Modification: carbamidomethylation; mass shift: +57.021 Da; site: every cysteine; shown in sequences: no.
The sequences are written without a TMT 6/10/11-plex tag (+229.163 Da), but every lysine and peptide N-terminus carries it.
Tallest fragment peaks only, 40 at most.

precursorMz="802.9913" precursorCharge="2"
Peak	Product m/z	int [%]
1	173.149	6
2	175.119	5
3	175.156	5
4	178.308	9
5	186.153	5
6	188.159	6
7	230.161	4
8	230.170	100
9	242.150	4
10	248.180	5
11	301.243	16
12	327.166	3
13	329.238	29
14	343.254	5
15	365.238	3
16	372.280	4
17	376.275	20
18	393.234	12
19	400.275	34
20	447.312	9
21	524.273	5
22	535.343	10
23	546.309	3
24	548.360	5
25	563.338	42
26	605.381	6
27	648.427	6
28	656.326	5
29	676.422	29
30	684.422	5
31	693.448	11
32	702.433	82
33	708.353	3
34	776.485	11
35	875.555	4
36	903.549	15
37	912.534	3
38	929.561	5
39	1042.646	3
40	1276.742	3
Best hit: VAYLQVPGTAK
Estimated confidence: confident, 99%
Modifications: only the fixed ones | Elemental formula: C69[13C]8H127N15[15N]2O19 | Monoisotopic mass: 1603.9703 Da | Share of listed intensity explained: 81% | Species: Mus musculus
Fragment matches: tag ion (230.17), LQ internal (242.15), a1 (301.24), PGTA internal (327.17), b1 (329.24), a2 (372.28), y1 (376.28), b2 (400.28), y2 (447.31), a3 (535.34), y3 (548.36), b3 (563.34), y4 (605.38), a4 (648.43), b4 (676.42), y5-H2O (684.42), y5 (702.43), a6 (875.56), b6 (903.55), y7-NH3 (912.53), y7 (929.56), y8 (1042.65), y10 (1276.74)

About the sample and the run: Sampled organism(s): Mus musculus. Recorded for this sample: material: jejunal tissue. Proteins were digested with trypsin. For these measurements the instrument was Orbitrap Fusion Lumos and fragmentation was done by HCD.